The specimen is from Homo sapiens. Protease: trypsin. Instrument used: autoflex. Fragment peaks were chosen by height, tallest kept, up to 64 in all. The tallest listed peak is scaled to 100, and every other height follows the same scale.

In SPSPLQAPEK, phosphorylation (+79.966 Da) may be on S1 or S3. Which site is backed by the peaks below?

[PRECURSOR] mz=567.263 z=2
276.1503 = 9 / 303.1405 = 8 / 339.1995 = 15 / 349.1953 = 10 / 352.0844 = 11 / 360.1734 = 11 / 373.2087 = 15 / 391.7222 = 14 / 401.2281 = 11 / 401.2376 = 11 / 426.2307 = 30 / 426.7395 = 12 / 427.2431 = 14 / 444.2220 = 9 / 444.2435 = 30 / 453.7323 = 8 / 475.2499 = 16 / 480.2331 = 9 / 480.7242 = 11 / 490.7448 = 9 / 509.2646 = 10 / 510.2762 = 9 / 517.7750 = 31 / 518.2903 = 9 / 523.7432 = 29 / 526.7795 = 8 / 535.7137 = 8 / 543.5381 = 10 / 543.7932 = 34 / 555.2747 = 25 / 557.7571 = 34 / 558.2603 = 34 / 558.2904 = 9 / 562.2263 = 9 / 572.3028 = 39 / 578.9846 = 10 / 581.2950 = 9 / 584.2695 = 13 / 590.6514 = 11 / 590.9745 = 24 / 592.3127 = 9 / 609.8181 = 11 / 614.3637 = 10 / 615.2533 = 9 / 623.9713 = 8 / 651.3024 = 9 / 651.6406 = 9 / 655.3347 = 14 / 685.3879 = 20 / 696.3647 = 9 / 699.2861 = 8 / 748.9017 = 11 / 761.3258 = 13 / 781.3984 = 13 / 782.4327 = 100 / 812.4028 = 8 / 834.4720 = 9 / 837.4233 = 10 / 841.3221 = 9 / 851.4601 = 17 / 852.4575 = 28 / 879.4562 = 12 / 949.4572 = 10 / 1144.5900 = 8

Site assignment: S3 (SPS[Phospho]PLQAPEK). Agreement with y9++ at 523.7432 and y8 at 949.4572 is found for S3 but not for S1.

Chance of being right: 0.90
Next best: S[Phospho]PSPLQAPEK (confidence 0.05)
Explained peaks (top candidate):
m/z 276.1503: y2
m/z 373.2087: y3
m/z 444.2435: y4
m/z 572.3028: y5
m/z 685.3879: y6
m/z 782.4327: y7
m/z 391.7222: y7++
m/z 949.4572: y8
m/z 523.7432: y9++
m/z 352.0844: b3
m/z 562.2263: b5
m/z 761.3258: b7
m/z 426.2307: y4-H2O
m/z 555.2747: y5-NH3
m/z 851.4601: y8-H3PO4
m/z 592.3127: b6-H3PO4
m/z 558.2603: prec-H2O++
m/z 339.1995: PLQ internal